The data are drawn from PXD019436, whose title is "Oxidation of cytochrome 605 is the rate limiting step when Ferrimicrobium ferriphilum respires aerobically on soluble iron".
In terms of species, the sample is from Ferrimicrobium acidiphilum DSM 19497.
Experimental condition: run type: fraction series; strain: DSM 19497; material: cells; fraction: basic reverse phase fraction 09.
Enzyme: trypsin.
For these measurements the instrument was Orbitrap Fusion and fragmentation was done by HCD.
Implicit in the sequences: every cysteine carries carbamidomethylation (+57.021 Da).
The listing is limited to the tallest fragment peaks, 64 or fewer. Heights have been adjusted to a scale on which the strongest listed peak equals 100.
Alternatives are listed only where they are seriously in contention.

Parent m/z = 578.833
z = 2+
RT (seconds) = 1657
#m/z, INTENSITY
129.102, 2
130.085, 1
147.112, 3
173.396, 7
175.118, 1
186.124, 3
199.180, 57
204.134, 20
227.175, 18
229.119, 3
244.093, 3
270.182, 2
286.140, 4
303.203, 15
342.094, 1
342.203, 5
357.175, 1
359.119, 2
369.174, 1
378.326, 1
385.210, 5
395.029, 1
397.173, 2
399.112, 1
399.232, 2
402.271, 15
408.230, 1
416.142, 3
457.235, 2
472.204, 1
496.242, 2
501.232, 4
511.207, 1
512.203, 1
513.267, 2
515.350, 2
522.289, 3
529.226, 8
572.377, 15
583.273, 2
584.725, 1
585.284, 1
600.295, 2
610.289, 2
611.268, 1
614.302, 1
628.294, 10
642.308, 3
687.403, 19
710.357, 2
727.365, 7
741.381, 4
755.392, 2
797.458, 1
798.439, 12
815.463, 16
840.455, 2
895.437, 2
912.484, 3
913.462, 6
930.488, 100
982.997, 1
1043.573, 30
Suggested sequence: ILDQDGIVVGK
Estimated confidence: 0.99
Modified residues: none; Backbone bonds with an ion: 10 of 10; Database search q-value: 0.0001; Protein match: Glutamyl-tRNA(Gln) amidotransferase subunit A (gatA1, A0A0D8FW34); Residues: 113-123; Organism: Ferrimicrobium acidiphilum; Observed mass: 1155.651 Da; Stretches of unproven order: none
Matched peaks: 129.102 is y1-H2O | 130.085 is y1-NH3 | 147.112 is y1 | 186.124 is y2-H2O | 199.180 is a2 | 204.134 is y2 | 227.175 is b2 | 229.119 is int(LD) | 244.093 is int(DQ) | 270.182 is int(GIV) | 286.140 is int(DGI) | 303.203 is y3 | 342.203 is b3 | 357.175 is int(LDQ) | 359.119 is int(DQD) | 385.210 is int(DGIV) | 399.232 is y8-H2O²⁺ | 402.271 is y4 | 408.230 is y8²⁺ | 416.142 is int(DQDG) | 457.235 is y9-NH3²⁺ | 472.204 is int(LDQD) | 515.350 is y5 | 522.289 is y10²⁺ | 572.377 is y6 | 585.284 is b5 | 642.308 is b6 | 687.403 is y7 | 755.392 is b7 | 797.458 is y8-H2O | 798.439 is y8-NH3 | 815.463 is y8 | 912.484 is y9-H2O | 913.462 is y9-NH3 | 930.488 is y9 | 1043.573 is y10